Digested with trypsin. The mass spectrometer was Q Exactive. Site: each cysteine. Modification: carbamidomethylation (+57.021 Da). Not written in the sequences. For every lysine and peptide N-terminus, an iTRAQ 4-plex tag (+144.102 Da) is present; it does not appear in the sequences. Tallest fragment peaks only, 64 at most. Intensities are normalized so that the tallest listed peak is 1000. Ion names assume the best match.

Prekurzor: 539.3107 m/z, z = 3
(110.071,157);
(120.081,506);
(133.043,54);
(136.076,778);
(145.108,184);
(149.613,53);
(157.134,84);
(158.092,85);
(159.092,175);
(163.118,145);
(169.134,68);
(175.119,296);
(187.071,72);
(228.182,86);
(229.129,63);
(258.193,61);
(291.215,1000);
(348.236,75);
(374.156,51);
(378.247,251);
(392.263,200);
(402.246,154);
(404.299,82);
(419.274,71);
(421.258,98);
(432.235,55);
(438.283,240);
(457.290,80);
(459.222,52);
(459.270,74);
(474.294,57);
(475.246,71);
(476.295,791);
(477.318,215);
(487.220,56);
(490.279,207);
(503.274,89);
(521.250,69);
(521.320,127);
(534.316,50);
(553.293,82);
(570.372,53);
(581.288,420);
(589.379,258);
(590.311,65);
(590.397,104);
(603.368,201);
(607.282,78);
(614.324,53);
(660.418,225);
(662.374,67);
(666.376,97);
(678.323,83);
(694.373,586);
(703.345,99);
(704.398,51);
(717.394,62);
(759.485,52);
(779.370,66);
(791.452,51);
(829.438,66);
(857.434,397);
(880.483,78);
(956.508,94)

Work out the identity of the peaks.
immonium C(cam) (133.043); immonium Y (136.076); tag ion (145.108); b1 (258.193); y1 (291.215); y2-NH3 (402.246); y2 (419.274); b2 (421.258); y3-NH3 (459.270); y3 (476.295); a3 (553.293); b3 (581.288); y4 (589.379); y5 (660.418); a4 (666.376); b4 (694.373); y6 (759.485); a5 (829.438); b5 (857.434); b6 (956.508)

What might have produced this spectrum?
LYCIYVAIGQK, 99%

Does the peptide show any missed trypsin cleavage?
None present.

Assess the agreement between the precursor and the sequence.
Theoretical m/z = 539.3088, thus error = +3.4 ppm.

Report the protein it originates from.
ATP synthase F(1) complex subunit alpha, mitochondrial (Atp5f1a, Q03265), residues 242 to 252.